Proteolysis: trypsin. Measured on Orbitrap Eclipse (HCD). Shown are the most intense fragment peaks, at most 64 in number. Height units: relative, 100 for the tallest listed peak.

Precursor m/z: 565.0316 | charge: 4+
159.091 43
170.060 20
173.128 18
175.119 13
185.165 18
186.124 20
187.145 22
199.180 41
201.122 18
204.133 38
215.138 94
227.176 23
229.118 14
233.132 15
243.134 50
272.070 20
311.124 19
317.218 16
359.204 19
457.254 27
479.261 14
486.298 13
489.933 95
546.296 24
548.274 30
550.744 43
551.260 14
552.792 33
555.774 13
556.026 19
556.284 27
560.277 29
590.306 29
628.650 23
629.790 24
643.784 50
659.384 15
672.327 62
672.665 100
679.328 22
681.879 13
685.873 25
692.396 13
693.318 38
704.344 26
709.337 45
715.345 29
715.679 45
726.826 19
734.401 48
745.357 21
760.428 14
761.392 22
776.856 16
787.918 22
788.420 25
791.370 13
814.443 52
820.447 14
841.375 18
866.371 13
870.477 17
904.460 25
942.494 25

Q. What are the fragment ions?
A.
m/z 204.13: y2
m/z 317.22: y3
m/z 692.40: y6
m/z 820.45: y7
m/z 479.26: y8++
m/z 552.79: y9++
m/z 787.92: y13++
m/z 590.31: y15+++
m/z 628.65: y16+++
m/z 672.33: y17+++
m/z 715.35: y18+++
m/z 243.13: b2
m/z 704.34: b18+++
m/z 186.12: y2-H2O
m/z 215.14: a2
m/z 672.67: y17+++ M+1
m/z 715.68: y18+++ M+1
m/z 788.42: y13++ M+1

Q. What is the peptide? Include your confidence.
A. {"LEMDGHLNKDFHQEVFLGK": "high"}

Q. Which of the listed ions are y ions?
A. y2, y3, y6, y7, y8, y9, y13, y15, y16, y17 and y18.